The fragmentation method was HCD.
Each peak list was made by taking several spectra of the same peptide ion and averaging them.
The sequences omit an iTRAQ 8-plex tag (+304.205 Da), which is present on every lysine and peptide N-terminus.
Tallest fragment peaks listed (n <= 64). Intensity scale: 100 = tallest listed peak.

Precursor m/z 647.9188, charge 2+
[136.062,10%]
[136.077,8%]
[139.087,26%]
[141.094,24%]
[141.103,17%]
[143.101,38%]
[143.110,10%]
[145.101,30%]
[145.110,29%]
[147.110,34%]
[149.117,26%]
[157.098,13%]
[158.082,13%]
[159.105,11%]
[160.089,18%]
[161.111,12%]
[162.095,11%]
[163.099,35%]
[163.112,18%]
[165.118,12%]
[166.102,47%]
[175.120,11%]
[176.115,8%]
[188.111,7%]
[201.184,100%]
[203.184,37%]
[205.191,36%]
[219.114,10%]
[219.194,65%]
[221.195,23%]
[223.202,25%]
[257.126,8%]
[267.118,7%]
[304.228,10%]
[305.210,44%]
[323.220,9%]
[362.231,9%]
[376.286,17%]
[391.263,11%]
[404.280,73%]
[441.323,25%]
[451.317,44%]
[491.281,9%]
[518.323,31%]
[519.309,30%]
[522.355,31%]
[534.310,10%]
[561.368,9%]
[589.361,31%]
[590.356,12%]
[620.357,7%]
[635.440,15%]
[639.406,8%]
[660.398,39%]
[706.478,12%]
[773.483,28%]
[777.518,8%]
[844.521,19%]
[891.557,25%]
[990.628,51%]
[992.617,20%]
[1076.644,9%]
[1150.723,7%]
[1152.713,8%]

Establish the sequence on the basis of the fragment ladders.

Charge 2+ and m/z 647.9188 put the neutral mass of the precursor at 1293.823 Da.

y ions in order from the C-terminus, measured from water plus a proton (19.018):
y1 451.317: +432.299 = K(+304.21)
y2 522.355: +71.038 = A
y3 635.440: +113.085 = L/I
y4 706.478: +71.038 = A
y5 777.518: +71.040 = A
y6 891.557: +114.039 = N
Last y ion to whole peptide (MH+): 403.27 = V with the terminal +304.21

b series (read from the N-terminus; start 1.007, a proton):
b1 404.280: +403.273 = V with the terminal +304.21
b2 518.323: +114.043 = N
b3 589.361: +71.038 = A
b4 660.398: +71.037 = A
b5 773.483: +113.085 = L/I
b6 844.521: +71.038 = A
Interval from the last b ion to the full peptide (MH+ less H2O): 432.30 = K(+304.21)

The sequence assigned to this spectrum is VNAALAK, and its computed mass is 1293.823 Da. Note that the steps do not separate L from I.

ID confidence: firm
Explained peaks: 451.317 [y1]; 522.355 [y2]; 635.440 [y3]; 706.478 [y4]; 777.518 [y5]; 891.557 [y6]; 404.280 [b1]; 518.323 [b2]; 589.361 [b3]; 660.398 [b4]; 773.483 [b5]; 844.521 [b6]; 376.286 [a1]; 561.368 [a3]; 639.406 [prec-NH3^2+]; 257.126 [int NAA]; 305.210 [cleaved tag]; 590.356 [b3 iso1]